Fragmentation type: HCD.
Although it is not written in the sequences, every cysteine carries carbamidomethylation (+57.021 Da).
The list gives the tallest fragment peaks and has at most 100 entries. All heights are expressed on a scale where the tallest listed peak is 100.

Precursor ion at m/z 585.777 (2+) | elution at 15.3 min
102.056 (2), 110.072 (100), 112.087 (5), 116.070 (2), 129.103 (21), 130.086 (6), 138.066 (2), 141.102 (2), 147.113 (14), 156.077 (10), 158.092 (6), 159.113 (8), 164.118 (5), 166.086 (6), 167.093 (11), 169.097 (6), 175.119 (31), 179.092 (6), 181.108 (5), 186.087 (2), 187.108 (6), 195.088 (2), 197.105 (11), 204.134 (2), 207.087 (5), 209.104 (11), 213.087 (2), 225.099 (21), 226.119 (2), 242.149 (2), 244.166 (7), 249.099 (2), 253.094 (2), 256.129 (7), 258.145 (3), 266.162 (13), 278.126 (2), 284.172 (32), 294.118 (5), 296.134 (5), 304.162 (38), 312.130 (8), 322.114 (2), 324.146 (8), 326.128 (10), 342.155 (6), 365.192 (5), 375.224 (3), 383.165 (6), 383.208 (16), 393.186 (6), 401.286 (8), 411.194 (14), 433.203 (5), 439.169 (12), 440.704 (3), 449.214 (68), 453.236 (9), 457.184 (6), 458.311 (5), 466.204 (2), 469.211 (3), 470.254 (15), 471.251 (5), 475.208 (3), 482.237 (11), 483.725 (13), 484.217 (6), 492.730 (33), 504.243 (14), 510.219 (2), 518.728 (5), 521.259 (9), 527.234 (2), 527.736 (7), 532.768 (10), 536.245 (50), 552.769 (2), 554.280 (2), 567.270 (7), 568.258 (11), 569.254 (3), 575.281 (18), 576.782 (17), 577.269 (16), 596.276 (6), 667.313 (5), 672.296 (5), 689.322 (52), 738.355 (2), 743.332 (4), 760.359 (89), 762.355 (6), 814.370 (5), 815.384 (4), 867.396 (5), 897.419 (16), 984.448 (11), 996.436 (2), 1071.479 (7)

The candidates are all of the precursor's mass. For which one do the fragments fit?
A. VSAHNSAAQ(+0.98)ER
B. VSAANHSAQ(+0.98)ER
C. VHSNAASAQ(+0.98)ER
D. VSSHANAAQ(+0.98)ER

Candidate D: VSSHANAAQ(+0.98)ER. b and y ions matched to peaks: 16 for A, 14 for B, 10 for C and 21 for D.

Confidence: almost certain, 99%
Peak labels: 175.119 [y(1)], 304.162 [y(2)], 433.203 [y(3)], 504.243 [y(4)], 575.281 [y(5)], 689.322 [y(6)], 760.359 [y(7)], 897.419 [y(8)], 449.214 [y(8)²⁺], 984.448 [y(9)], 492.730 [y(9)²⁺], 1071.479 [y(10)], 536.245 [y(10)²⁺], 187.108 [b(2)], 411.194 [b(4)], 482.237 [b(5)], 596.276 [b(6)], 667.313 [b(7)], 738.355 [b(8)], 867.396 [b(9)], 996.436 [b(10)], 158.092 [y(1)-NH3], 672.296 [y(6)-NH3], 743.332 [y(7)-NH3], 440.704 [y(8)-NH3²⁺], 483.725 [y(9)-H2O²⁺], 484.217 [y(9)-NH3²⁺], 527.234 [y(10)-H2O²⁺], 527.736 [y(10)-NH3²⁺], 169.097 [b(2)-H2O], 256.129 [b(3)-H2O], 393.186 [b(4)-H2O], 159.113 [a(2)], 577.269 [parent-NH3²⁺], 181.108 [int. HA-CO], 186.087 [int. AN], 197.105 [int. SH-CO], 207.087 [int. SH-H2O], 209.104 [int. HA], 225.099 [int. SH], 278.126 [int. SHA-H2O], 294.118 [int. SSH-H2O], 296.134 [int. SHA], 312.130 [int. SSH], 383.165 [int. SSHA], 102.056 [immonium E], 110.072 [immonium H], 112.087 [immonium R-NH3]